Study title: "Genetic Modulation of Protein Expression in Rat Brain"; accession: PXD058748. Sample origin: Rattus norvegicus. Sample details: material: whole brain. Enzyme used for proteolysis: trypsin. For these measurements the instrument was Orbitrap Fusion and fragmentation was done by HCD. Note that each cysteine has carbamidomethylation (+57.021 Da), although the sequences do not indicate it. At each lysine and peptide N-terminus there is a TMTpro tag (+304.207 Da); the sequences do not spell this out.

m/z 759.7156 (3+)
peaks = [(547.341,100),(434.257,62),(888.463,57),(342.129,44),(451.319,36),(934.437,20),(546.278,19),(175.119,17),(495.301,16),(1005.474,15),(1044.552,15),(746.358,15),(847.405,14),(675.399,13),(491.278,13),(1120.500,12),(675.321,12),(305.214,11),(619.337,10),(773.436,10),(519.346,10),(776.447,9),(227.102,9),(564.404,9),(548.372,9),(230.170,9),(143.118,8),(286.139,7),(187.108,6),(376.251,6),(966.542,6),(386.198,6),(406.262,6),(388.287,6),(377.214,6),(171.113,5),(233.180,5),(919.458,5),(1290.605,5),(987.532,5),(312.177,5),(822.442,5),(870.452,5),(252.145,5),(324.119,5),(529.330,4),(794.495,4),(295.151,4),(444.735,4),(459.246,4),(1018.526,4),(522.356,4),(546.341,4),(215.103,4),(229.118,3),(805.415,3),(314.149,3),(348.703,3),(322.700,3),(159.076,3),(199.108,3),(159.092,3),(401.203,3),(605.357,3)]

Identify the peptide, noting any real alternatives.
1. ELPEDVGLDASTAESFHR, confident, 99%

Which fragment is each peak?
547.34 (b2); 434.26 (b1); 888.46 (b5); 342.13 (PED internal); 934.44 (y8); 546.28 (y4); 175.12 (y1); 1005.47 (y9); 1044.55 (b7); 746.36 (y6); 847.41 (y7); 1120.50 (y10); 675.32 (y5); 305.21 (cleaved tag); 773.44 (b4); 519.35 (a2); 227.10 (PE internal); 143.12 (GL-CO internal); 286.14 (GLD internal); 187.11 (DV-CO internal); 406.26 (a1); 171.11 (GL internal); 1290.61 (y12); 987.53 (b6); 312.18 (y2); 870.45 (b5-H2O); 324.12 (PED-H2O internal); 529.33 (b2-H2O); 295.15 (y2-NH3); 459.25 (y3); 215.10 (DV internal); 229.12 (LD internal); 159.08 (AS internal); 199.11 (PE-CO internal)

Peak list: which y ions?
y1, y2, y3, y4, y5, y6, y7, y8, y9, y10 and y12.